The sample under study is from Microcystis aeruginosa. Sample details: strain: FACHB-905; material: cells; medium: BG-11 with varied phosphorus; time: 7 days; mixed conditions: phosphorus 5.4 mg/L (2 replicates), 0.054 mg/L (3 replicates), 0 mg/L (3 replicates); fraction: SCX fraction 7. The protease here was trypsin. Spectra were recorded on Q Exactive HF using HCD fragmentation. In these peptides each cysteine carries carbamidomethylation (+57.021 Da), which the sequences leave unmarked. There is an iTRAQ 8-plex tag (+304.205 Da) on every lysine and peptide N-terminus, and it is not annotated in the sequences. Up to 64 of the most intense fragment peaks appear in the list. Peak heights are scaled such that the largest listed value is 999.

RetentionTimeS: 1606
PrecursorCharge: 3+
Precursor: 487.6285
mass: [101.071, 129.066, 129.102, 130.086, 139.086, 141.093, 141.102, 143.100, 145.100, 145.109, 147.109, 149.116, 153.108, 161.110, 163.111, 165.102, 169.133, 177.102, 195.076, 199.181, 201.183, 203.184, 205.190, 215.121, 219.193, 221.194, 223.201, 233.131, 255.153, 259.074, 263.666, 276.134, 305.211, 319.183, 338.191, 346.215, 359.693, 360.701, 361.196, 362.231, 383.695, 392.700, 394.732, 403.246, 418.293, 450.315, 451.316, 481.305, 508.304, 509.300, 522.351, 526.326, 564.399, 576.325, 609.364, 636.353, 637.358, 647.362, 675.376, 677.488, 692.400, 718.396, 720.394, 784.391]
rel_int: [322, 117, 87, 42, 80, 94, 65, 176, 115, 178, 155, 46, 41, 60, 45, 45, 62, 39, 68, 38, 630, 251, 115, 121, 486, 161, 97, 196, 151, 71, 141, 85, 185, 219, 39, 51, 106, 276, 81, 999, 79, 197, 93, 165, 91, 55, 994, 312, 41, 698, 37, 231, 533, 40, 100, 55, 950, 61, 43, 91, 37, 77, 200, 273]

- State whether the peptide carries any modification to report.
  Yes, it carries oxidation on M4.

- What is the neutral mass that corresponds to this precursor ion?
  1459.864 Da, calculated as (m/z − 1.00728) × 3.

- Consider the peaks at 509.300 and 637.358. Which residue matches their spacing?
  Gap: 128.058 | Match: glutamine (Q) | Residue mass: 128.059

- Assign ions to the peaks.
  {"451.32": "y1 +K", "564.40": "y2 +L", "677.49": "y3 +I", "362.23": "b1 +G", "509.30": "b2 +F", "637.36": "b3 +Q", "784.39": "b4 +M(ox)", "720.39": "b4-CH4SO", "481.31": "a2", "609.36": "a3", "276.13": "int. FQ", "101.07": "imm. Q", "305.21": "whole tag"}

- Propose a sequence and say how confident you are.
  GFQM(ox)ILK
Estimated confidence: confident
Also possible: none in contention

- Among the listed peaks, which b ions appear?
  b1, b2, b3 and b4.

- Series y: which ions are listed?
  y1, y2 and y3.

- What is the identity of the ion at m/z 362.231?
  The signal at m/z 362.231 corresponds to b1, namely the first residue (G), charge 1+.

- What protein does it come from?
  ATP synthase subunit beta (atpD, B0JFM7), residues 446 to 452.